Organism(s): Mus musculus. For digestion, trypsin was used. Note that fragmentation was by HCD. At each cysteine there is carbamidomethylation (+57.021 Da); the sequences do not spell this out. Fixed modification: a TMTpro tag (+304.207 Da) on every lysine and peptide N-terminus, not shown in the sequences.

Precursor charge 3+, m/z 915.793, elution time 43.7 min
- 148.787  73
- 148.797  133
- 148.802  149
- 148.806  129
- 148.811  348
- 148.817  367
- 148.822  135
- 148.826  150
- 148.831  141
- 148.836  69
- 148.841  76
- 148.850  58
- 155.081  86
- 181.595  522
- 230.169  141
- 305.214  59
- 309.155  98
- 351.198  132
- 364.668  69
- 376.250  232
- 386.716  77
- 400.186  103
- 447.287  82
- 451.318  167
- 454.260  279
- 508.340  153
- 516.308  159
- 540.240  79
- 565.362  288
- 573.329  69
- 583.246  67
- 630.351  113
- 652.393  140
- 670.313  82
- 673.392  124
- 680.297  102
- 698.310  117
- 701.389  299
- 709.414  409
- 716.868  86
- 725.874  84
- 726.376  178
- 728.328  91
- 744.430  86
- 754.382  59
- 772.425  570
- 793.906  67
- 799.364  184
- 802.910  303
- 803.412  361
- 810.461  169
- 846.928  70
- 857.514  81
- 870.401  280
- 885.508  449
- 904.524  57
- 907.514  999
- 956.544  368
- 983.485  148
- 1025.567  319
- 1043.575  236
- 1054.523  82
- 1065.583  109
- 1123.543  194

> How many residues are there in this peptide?
Length: 26 residues.

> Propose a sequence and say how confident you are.
* AAS[Phospho]GGAALASPGPGSGSGTPTGSGGK 0.99

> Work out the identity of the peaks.
451.318 is y1, 508.340 is y2, 565.362 is y3, 652.393 is y4, 709.414 is y5, 810.461 is y6, 907.514 is y7, 454.260 is y7^2+, 1065.583 is y9, 725.874 is y14^2+, 754.382 is y15^2+, 802.910 is y16^2+, 376.250 is b1, 447.287 is b2, 728.328 is b5, 799.364 is b6, 870.401 is b7, 983.485 is b8, 1054.523 is b9, 716.868 is y14-18^2+, 793.906 is y16-18^2+, 516.308 is b3-98, 573.329 is b4-98, 630.351 is b5-98, 701.389 is b6-98, 772.425 is b7-98, 885.508 is b8-98, 956.544 is b9-98, 1043.575 is b10-98, 1123.543 is b10-18, 155.081 is int. PG, 309.155 is int. PGPG, 305.214 is cleaved tag, 803.412 is y16^2+ isotope

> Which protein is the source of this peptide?
Ras-interacting protein 1 (Rasip1, Q3U0S6), residues 284 to 309.